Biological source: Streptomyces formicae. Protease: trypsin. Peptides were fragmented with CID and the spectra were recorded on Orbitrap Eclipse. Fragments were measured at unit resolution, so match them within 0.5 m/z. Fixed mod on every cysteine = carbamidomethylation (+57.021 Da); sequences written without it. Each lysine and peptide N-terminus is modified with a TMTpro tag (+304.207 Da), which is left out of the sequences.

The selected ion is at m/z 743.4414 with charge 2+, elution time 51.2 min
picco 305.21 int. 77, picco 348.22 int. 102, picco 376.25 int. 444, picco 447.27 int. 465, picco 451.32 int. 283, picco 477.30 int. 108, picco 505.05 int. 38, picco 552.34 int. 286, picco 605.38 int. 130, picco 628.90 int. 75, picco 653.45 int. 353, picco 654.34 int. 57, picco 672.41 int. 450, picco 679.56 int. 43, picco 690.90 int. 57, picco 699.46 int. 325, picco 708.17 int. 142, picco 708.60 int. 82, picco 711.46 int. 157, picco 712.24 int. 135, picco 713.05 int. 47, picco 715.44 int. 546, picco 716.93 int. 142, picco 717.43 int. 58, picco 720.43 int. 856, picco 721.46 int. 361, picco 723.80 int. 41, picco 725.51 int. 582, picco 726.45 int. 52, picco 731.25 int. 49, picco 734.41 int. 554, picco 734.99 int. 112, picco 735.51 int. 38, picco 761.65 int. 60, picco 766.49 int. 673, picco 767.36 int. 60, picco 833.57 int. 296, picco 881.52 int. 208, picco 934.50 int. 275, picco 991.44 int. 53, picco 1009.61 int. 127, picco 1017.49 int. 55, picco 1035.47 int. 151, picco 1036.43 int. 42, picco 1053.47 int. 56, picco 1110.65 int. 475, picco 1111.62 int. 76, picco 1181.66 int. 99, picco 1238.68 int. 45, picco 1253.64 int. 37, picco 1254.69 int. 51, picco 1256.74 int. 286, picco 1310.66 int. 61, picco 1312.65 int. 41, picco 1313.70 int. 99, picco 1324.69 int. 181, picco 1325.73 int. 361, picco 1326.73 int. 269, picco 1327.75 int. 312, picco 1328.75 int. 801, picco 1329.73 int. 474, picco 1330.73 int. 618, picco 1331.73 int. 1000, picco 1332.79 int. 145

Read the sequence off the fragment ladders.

In neutral form, the 2+ precursor at m/z 743.4414 has a mass of 1484.868 Da.

From the C-terminus, the y series, with water plus one proton (19.018) as its origin:
y1 451.32: +432.30 = K(+304.21)
y2 552.34: +101.02 = T
y3 653.45: +101.11 = T
y4 766.49: +113.04 = L/I
y5 881.52: +115.03 = D
y6 1009.61: +128.09 = Q
y7 1110.65: +101.04 = T
MH+ exceeds the last y ion by 375.23, corresponding to A with the terminal +304.21

Series: b; read from: N-terminus; start: a proton (1.007):
b1 376.25: +375.24 = A with the terminal +304.21
b2 477.30: +101.05 = T
b3 605.38: +128.08 = Q
b4 720.43: +115.05 = D
b5 833.57: +113.14 = L/I
b6 934.50: +100.93 = T
b7 1035.47: +100.97 = T
Mass difference, last b ion to MH+ minus H2O: 432.39 = K(+304.21)

Sequence matched: ATQDLTTK (theoretical mass 1484.870 Da). The mass differences alone cannot distinguish L from I.

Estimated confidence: 99%
Fragment matches: 348.22 a1, 376.25 b1, 451.32 y1, 477.30 b2, 552.34 y2, 605.38 b3, 653.45 y3, 654.34 y3 M+1, 720.43 b4, 721.46 b4 M+1, 734.41 p-H2O²⁺, 766.49 y4, 767.36 y4 M+1, 833.57 b5, 881.52 y5, 934.50 b6, 1009.61 y6, 1017.49 b7-H2O, 1035.47 b7, 1036.43 b7 M+1, 1110.65 y7, 1111.62 y7 M+1